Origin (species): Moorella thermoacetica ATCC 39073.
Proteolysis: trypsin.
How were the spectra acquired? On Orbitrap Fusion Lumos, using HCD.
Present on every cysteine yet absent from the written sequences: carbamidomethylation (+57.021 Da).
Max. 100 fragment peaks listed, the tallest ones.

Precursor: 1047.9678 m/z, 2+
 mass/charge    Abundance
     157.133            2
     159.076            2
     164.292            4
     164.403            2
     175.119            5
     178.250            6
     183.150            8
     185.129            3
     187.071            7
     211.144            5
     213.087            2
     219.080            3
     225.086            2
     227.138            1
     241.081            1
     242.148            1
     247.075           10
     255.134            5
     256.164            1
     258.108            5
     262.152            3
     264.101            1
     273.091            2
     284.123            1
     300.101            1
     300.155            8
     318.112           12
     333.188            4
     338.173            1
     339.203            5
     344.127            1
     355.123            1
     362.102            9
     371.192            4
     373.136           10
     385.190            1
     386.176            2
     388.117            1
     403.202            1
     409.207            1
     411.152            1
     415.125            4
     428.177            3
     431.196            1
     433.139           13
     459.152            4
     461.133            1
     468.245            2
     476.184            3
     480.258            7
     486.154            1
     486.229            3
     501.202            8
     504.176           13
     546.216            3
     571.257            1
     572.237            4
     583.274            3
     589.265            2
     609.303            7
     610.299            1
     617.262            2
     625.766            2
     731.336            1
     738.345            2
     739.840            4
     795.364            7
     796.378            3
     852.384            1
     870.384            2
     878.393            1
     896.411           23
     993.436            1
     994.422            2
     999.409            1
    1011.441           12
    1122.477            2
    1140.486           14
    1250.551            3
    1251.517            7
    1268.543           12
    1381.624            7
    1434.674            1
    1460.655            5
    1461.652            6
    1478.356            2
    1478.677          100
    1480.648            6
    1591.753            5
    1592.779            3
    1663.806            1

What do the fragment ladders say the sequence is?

The precursor's neutral mass is 2093.921 Da, given m/z 1047.9678 and charge 2+.

y ions: C-terminus first, starting mass water plus a proton (19.018):
y1 175.119: +156.101 = R
y2 262.152: +87.033 = S
y3 333.188: +71.036 = A
y4 480.258: +147.070 = F
y5 609.303: +129.045 = E
y6 738.345: +129.042 = E
y7 795.364: +57.019 = G
y8 896.411: +101.047 = T
y9 1011.441: +115.030 = D
y10 1140.486: +129.045 = E
y11 1268.543: +128.057 = Q
y12 1381.624: +113.081 = L/I
y13 1478.677: +97.053 = P
y14 1591.753: +113.076 = L/I
Last y ion to MH+: 503.18 = residues not identified by this step

b ladder (N-terminus first), start = proton (1.007):
b(n) 187.071: +186.064 = maybe W, or A + D, or E + G; order not shown
b(n) 318.112: +131.041 = M
b(n) 433.139: +115.027 = D
b(n) 504.176: +71.037 = A
b(n) 617.262: +113.086 = L/I

So far the sequence reads {186.064}MDALPLQEDTGEEFASR, with masses in place of the unread parts. Each L may be isoleucine.

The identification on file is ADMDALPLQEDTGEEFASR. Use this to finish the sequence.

- AD: calculated 186.064, observed 186.064
Peptide mass: 2093.921 Da (calculated).

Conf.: 0.99
Fragment assignments: y1 175.119, y2 262.152, y3 333.188, y4 480.258, y5 609.303, y6 738.345, y7 795.364, y8 896.411, y9 1011.441, y10 1140.486, y11 1268.543, y12 1381.624, y13 1478.677, y13^2 739.840, y14 1591.753, y14^2 796.378, b2 187.071, b3 318.112, b4 433.139, b5 504.176, b6 617.262, y8-H2O 878.393, y9-H2O 993.436, y9-NH3 994.422, y10-H2O 1122.477, y11-NH3 1251.517, y11-H2O^2 625.766, y13-H2O 1460.655, y13-NH3 1461.652, y13-NH3^2 731.336, b3-H2O 300.101, b4-H2O 415.125, a2 159.076, a5 476.184, a6 589.265, internal-AL-CO 157.133, internal-LP-CO 183.150, internal-AL 185.129, internal-LP 211.144, internal-DM-CO 219.080, internal-LQ 242.148, internal-DM 247.075, internal-QE 258.108, internal-DAL 300.155, internal-PLQ 339.203, internal-QED-H2O 355.123, internal-DMD 362.102, internal-LQE 371.192, internal-QED 373.136, internal-MDAL 431.196, internal-PLQE 468.245, internal-PLQED 583.274